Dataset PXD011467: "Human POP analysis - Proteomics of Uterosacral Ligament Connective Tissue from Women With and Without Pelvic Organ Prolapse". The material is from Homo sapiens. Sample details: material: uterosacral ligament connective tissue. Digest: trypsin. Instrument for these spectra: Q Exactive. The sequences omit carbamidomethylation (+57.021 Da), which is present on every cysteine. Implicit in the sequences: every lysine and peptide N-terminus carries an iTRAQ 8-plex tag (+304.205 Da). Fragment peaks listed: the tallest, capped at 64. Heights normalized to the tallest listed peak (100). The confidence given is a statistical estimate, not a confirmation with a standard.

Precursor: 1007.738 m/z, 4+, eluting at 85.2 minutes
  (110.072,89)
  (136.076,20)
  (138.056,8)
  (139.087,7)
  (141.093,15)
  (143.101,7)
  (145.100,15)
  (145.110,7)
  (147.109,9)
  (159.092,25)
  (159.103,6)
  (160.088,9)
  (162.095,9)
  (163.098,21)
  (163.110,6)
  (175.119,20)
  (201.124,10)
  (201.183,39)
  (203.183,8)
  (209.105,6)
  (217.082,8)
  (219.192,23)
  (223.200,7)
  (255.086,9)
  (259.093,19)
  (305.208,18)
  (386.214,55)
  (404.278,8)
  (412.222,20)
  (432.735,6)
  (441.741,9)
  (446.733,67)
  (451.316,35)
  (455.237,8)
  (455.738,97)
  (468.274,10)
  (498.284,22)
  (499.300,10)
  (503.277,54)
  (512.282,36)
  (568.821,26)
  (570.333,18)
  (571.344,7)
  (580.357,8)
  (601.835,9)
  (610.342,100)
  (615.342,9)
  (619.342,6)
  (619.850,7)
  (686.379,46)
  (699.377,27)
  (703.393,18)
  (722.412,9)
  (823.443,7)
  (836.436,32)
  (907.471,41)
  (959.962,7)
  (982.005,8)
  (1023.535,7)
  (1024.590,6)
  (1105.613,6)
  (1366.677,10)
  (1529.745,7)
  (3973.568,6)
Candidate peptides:
#1 YFAHSILTVSEEEWNTGETYTCVVAHEALPNR: fair, 80%
#2 YFAHSILTVSEEEWNTGQTYTCVVAHEALPNR selected as M+1: speculative, 15%
Observed mass: 4026.923 Da
Ions assigned, taking the likeliest candidate: 175.119 [y(1)], 386.214 [y(3)], 499.300 [y(4)], 570.333 [y(5)], 699.377 [y(6)], 836.436 [y(7)], 907.471 [y(8)], 1105.613 [y(10)], 1366.677 [y(12)], 1529.745 [y(13)], 468.274 [b(1)], 615.342 [b(2)], 686.379 [b(3)], 823.443 [b(4)], 412.222 [b(4) 2+], 455.738 [b(5) 2+], 512.282 [b(6) 2+], 568.821 [b(7) 2+], 619.342 [b(8) 2+], 446.733 [b(5)-H2O 2+], 503.277 [b(6)-H2O 2+], 610.342 [b(8)-H2O 2+], 703.393 [b(10)-H2O 2+], 201.124 [int(SI)], 209.105 [int(AH)], 217.082 [int(SE)], 259.093 [int(EE)], 110.072 [immonium H], 136.076 [immonium Y], 159.092 [immonium W]